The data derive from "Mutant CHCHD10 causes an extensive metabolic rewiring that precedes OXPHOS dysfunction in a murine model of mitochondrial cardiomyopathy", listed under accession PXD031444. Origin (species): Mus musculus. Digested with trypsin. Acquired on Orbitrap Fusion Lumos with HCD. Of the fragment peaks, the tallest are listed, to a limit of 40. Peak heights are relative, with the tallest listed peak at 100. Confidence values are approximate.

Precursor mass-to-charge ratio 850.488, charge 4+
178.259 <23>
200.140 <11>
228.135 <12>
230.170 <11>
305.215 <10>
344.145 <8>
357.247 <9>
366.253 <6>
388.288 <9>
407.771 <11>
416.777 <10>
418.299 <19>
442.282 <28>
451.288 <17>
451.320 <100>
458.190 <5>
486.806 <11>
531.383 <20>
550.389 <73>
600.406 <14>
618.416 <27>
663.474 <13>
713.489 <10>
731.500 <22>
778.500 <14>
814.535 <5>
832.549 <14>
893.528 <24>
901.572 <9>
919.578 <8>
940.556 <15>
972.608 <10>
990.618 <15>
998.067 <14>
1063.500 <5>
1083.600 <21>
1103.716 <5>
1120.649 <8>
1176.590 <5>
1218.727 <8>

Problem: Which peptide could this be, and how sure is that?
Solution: [TMTpro]-LISLTSALDDNK[TMTpro]DGNINIDDLVK[TMTpro]
How sure: 99%

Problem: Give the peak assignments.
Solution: {"451.32": "y1+", "550.39": "y2+", "663.47": "y3+", "778.50": "y4+", "893.53": "y5+", "1120.65": "y7+", "418.30": "b1+", "531.38": "b2+", "618.42": "b3+", "731.50": "b4+", "832.55": "b5+", "919.58": "b6+", "990.62": "b7+", "1218.73": "b9+", "940.56": "b12++", "998.07": "b13++", "1083.60": "b15++", "600.41": "b3-H2O+", "713.49": "b4-H2O+", "814.54": "b5-H2O+", "901.57": "b6-H2O+", "972.61": "b7-H2O+", "200.14": "int(NI-CO)", "228.14": "int(NI)", "344.15": "int(LDD)", "458.19": "int(LDDN)", "305.22": "intact tag"}

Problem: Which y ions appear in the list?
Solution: y1, y2, y3, y4, y5 and y7.

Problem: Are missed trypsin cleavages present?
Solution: 1, namely after K12.